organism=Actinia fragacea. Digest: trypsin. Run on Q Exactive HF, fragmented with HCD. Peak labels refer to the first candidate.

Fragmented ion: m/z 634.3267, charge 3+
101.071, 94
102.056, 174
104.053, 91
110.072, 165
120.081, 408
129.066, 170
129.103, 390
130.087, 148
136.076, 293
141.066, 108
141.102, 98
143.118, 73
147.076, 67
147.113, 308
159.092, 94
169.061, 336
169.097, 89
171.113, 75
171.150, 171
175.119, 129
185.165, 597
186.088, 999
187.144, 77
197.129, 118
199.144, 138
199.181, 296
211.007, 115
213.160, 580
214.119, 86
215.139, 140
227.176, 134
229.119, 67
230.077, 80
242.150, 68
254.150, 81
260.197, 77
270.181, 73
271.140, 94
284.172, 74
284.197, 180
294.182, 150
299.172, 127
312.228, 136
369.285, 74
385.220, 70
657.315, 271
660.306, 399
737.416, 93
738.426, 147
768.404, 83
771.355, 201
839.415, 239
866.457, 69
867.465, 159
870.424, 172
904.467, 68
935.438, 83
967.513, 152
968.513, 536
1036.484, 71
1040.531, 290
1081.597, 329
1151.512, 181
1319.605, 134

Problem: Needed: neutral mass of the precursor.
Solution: Result 1899.958 Da; calc: (m/z − 1.00728) × 3.

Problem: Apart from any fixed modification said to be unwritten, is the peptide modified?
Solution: Yes. The peptide carries the following: deamidation on N9 and carbamidomethylation on C12.

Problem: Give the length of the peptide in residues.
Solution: 17 amino acid residues.

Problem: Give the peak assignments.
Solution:
y1 +K: 147.113
y2 +H: 284.172
y3 +T: 385.220
y7: 935.438
y8 +T: 1036.484
y9 +N[Deamidated]: 1151.512
y11 +PA: 1319.605
y11 2+: 660.306
b2 +VL: 213.160
b3 +V: 312.228
y1-H2O: 129.103
y1-NH3: 130.087
a2: 185.165
int VGN: 271.140
immonium H: 110.072
immonium Y: 136.076

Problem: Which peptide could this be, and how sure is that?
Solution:
1) VLVVGNPAN[Deamidated]TNC[Carbamidomethyl]YITHK, 0.98

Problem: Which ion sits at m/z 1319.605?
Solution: The ion y11 gives the peak at m/z 1319.605; it corresponds to the last 11 residues (PANTNCYITHK), charge 1+.

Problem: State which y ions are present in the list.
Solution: y1, y2, y3, y7, y8, y9 and y11.